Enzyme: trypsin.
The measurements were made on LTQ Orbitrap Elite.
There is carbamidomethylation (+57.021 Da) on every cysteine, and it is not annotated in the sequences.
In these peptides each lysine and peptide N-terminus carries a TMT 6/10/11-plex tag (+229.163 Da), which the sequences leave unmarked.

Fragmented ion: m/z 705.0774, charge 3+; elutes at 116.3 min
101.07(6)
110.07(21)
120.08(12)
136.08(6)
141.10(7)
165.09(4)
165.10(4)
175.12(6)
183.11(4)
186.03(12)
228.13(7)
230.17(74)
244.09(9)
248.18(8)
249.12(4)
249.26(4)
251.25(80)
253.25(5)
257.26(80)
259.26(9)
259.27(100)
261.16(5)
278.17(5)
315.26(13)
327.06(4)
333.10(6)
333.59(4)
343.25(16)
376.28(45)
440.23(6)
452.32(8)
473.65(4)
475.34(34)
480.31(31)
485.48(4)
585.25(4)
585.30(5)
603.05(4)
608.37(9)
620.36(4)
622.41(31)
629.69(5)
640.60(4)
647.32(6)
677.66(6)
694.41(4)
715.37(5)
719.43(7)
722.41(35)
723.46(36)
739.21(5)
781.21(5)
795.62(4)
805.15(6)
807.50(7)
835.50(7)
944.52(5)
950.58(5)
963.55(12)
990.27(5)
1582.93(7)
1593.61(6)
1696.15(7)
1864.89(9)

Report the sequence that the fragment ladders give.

A precursor at m/z 705.0774 with charge 3+ means a neutral mass of 2112.210 Da.

The y-ion series, read from the C-terminus, with a start of 19.018 (water plus a proton):
y1 376.28: +357.26 = K(+229.16)
y2 475.34: +99.06 = V
y3 622.41: +147.07 = F
y4 723.46: +101.05 = T
y6 950.58: +227.12 = a gap that fits A + R, or L/I + N, or Q + V (order open)
From the last y ion up to MH+: 1162.64 = residues left unassigned

b ladder, read from the N-terminal end, beginning with a proton (1.007):
b1 343.25: +342.24 = L/I with the terminal +229.16
b2 480.31: +137.06 = H
b3 608.37: +128.06 = Q
b4 722.41: +114.04 = N
b5 835.50: +113.09 = L/I
b6 963.55: +128.05 = Q

Joining the ladders at b 963.55 and y 950.58: 200.09 = a gap that fits A + E (order open)

Sequence with mass gaps: LHQNLQ[200.09 Da][227.12 Da]TFVK. Leu and Ile weigh the same, so both are written L.

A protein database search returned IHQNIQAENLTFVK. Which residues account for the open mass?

200.09 = AE (calculated 200.080)
227.12 = NL (calculated 227.127)
The whole peptide comes to 2112.210 Da, against 2112.210 measured.

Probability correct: 0.99
Assigned peaks: imm Q (101.07), imm H (110.07), imm F (120.08), tag ion (230.17), a1 (315.26), b1 (343.25), y1 (376.28), a2 (452.32), y2 (475.34), b2 (480.31), b3 (608.37), y3 (622.41), a4 (694.41), b4 (722.41), y4 (723.46), a5 (807.50), b5 (835.50), y6 (950.58), b6 (963.55)